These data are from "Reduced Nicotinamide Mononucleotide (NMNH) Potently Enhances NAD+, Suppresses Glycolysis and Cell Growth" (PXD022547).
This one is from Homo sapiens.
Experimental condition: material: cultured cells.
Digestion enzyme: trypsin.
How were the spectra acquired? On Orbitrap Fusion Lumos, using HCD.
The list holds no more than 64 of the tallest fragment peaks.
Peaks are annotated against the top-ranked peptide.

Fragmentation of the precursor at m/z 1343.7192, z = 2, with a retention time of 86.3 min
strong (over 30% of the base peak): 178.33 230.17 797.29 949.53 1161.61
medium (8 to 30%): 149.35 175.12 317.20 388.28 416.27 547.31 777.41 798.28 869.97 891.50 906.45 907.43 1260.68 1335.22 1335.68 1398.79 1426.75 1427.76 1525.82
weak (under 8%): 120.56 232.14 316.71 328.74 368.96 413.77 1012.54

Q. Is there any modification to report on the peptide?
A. Yes. Modification entry: a TMT 6/10/11-plex tag on the N-terminus and a TMT 6/10/11-plex tag on K8.

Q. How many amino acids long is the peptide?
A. Its length is 20 residues.

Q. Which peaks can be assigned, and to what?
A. 175.12 [y1] | 230.17 [tag ion] | 232.14 [y2] | 317.20 [b1] | 388.28 [a2] | 416.27 [b2] | 547.31 [b3] | 777.41 [b5] | 906.45 [b6] | 949.53 [y9] | 1161.61 [y11] | 1260.68 [y12] | 1335.22 [parent-NH3^2] | 1426.75 [b8] | 1427.76 [b8+i] | 1525.82 [b9]

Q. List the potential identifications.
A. (tmt)-SVMTEEYK(tmt)VPDGMVGFIIGR
Probability: 99%

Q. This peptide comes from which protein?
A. Far upstream element-binding protein 1 (FUBP1, Q96AE4), residues 99 to 118.

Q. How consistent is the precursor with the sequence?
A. With a calculated m/z of 1343.7211, the error comes to -1.4 ppm.

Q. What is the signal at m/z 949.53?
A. What appears at m/z 949.53 is y9, namely the last 9 residues (GMVGFIIGR), charge 1+.